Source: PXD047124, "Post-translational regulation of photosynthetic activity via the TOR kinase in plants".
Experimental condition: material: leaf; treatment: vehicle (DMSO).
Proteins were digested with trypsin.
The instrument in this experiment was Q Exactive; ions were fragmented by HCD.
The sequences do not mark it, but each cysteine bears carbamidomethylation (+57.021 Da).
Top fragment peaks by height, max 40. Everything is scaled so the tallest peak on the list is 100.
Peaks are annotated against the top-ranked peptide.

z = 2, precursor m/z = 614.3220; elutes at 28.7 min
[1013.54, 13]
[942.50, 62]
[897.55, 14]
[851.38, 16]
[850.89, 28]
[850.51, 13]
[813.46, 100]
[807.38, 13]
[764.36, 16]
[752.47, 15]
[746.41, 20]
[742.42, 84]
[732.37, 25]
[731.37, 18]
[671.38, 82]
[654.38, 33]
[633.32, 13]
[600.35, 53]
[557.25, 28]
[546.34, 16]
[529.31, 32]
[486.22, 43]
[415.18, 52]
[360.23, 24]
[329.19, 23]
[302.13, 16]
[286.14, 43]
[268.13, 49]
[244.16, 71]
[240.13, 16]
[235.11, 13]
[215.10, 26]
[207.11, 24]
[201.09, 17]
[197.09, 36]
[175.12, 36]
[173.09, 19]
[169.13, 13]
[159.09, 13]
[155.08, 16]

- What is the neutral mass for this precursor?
  The calculation (m/z − 1.00728) × 2 returns 1226.629 Da.

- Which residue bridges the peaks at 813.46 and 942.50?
  That is a gap of 129.04, so it matches glutamate (E) (residue mass 129.04).

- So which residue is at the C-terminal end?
  R = arginine.

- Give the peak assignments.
  y1 175.12, y3 329.19, y5 529.31, y6 600.35, y7 671.38, y8 742.42, y9 813.46, y10 942.50, y11 1013.54, b2 215.10, b3 286.14, b4 415.18, b5 486.22, b6 557.25, b2-H2O 197.09, b3-H2O 268.13, internal GP 155.08, internal TA 173.09, internal AE 201.09, internal TAE 302.13

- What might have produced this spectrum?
  1. (+42.01)-ATAEAAAASLGPR	0.99

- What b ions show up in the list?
  b2, b3, b4, b5 and b6.